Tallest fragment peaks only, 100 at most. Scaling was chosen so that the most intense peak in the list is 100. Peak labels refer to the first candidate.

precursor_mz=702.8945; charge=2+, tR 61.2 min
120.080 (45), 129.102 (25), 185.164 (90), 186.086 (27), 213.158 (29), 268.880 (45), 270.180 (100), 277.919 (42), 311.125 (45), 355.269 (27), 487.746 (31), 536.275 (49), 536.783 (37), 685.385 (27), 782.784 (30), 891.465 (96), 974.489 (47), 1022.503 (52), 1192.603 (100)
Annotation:
y1-H2O 129.10
a2 185.16
b2 213.16
b3 270.18
y8 891.47
y9 1022.50
y11 1192.60
Proposed peptide: VLGLMDVTLNTTK
Est. probability: 90%
Mods: none
Theoretical neutral mass: 1403.7694 Da
Precursor mass error: +3.6 ppm
Matched intensity: 52%
Bond coverage: 4 of 12
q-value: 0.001
From protein: Adenylate cyclase (CYR1, P08678)
Position in protein: 1324-1336
Residues whose order the peaks leave open: V1-L2, D6-K13

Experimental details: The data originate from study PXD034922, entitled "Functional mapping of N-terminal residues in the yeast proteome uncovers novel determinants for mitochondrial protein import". The sample under study is from Saccharomyces cerevisiae. Proteins were subjected to digestion with trypsin. Acquisition: HCD on Q Exactive.